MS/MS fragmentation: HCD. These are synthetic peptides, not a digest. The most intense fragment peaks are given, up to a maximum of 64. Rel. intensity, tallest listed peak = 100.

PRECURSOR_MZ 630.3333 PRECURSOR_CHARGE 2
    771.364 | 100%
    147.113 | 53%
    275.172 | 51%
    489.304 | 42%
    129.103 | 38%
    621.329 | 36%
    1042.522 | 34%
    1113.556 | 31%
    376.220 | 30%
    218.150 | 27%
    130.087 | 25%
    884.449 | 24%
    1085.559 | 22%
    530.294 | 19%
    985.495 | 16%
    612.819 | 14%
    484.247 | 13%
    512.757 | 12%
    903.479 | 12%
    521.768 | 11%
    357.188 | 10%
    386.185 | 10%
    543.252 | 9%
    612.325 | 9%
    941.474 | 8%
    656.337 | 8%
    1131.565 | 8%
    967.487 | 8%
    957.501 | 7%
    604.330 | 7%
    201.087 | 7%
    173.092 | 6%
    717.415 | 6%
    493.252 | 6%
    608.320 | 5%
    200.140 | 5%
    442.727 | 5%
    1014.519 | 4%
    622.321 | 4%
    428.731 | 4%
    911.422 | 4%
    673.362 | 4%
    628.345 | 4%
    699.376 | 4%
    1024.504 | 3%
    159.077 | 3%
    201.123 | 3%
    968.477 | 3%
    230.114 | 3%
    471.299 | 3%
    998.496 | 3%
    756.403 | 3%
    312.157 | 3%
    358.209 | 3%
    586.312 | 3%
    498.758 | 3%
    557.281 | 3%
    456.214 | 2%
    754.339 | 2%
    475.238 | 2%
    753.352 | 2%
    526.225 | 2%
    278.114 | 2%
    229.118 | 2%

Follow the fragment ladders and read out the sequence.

The precursor ion at m/z 630.3333 carries charge 2+, so its neutral mass is 1258.652 Da.

Here is the y series, read from the C-terminus and starting from water plus a proton (19.018):
y1 147.113: +128.095 = K
y2 218.150: +71.037 = A
y3 275.172: +57.022 = G
y4 376.220: +101.048 = T
y5 489.304: +113.084 = L/I
y6 604.330: +115.026 = D
y7 717.415: +113.085 = L/I
y(n) 903.479: +186.064 = a mass that would fit W, or A + D, or E + G
What remains between the final y ion and the whole peptide (MH+)? 356.18 = a stretch of undetermined residues

b series, reading in from the N-terminus, initial value a proton (1.007):
b2 201.087: +200.080 = a mass that would fit A + E
b3 357.188: +156.101 = R
b(n) 543.252: +186.064 = a mass that would fit W, or A + D, or E + G
b(n) 656.337: +113.085 = L/I
b(n) 771.364: +115.027 = D
b(n) 884.449: +113.085 = L/I
b(n) 985.495: +101.046 = T
b(n) 1042.522: +57.027 = G
b(n) 1113.556: +71.034 = A
From the end of the b ladder to the whole peptide (MH+, less water): 128.09 = K

Reading, N- to C-terminus: [200.080]R[186.064]LDLTGAK (unresolved stretches are given as masses). Leu and Ile weigh the same, so both are written L.

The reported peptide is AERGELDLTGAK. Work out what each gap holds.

AE weighs 200.080, for the gap of 200.080.
GE weighs 186.064, for the gap of 186.064.
The peptide's calculated mass is 1258.652 Da.

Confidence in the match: confident, 99%
Annotation: 147.113 is y1 +K | 218.150 is y2 +A | 275.172 is y3 +G | 376.220 is y4 +T | 489.304 is y5 +L | 604.330 is y6 +D | 717.415 is y7 +L | 903.479 is y9 +GE | 530.294 is y10++ +R | 201.087 is b2 +AE | 357.188 is b3 +R | 543.252 is b5 +GE | 656.337 is b6 +L | 771.364 is b7 +D | 386.185 is b7++ | 884.449 is b8 +L | 442.727 is b8++ | 985.495 is b9 +T | 493.252 is b9++ | 1042.522 is b10 +G | 521.768 is b10++ | 1113.556 is b11 +A | 557.281 is b11++ | 129.103 is y1-H2O | 130.087 is y1-NH3 | 200.140 is y2-H2O | 201.123 is y2-NH3 | 358.209 is y4-H2O | 526.225 is b5-NH3 | 753.352 is b7-H2O | 754.339 is b7-NH3 | 967.487 is b9-H2O | 968.477 is b9-NH3 | 484.247 is b9-H2O++ | 1024.504 is b10-H2O | 512.757 is b10-H2O++ | 173.092 is a2 | 628.345 is a6 | 957.501 is a9 | 1014.519 is a10 | 1085.559 is a11 | 621.329 is p-H2O++ | 159.077 is int(TG) | 229.118 is int(LD) | 230.114 is int(TGA)